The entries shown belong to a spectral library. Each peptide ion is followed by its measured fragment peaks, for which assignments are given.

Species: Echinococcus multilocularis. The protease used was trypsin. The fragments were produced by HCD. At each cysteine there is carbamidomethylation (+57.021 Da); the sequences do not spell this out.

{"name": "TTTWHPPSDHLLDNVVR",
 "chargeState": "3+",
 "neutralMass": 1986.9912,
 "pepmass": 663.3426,
 "mz_values": [141.102,147.113,155.081,159.092,169.097,171.149,175.120,183.113,185.092,187.144,199.145,199.180,200.103,201.123,207.113,217.134,223.156,226.119,226.156,227.176,229.118,244.166,251.151,286.139,302.650,304.160,328.187,357.250,397.171,433.204,444.283,487.299,529.310,542.294,546.292,562.264,586.837,587.339,599.295,602.324,605.797,632.834,675.349,681.360,709.355,715.408,764.384,828.496,838.399,838.936,839.426,874.453,881.440,892.448,925.420,927.519,928.534,954.398,965.552,1026.584,1082.502,1096.539,1172.663,1210.578],
 "intensity_values": [263,417,221,572,237,524,670,241,273,345,379,541,168,858,182,190,195,352,227,186,579,317,372,262,684,207,201,232,223,225,282,368,1000,437,245,170,264,301,215,262,189,340,624,939,359,562,298,372,278,237,243,414,463,171,218,248,297,303,170,175,297,168,564,239],
 "ann": ["","","","W immonium","","","y1","","b2-H2O","","","","","","","","","","","","","","","b3-H2O","","","","","internal-PPSD","","","y4","","","","","","","","y5","","y11++","","y12++","","y6","","y7","","","","","","","","","","","y8","","","","",""]}
P(correct): 0.90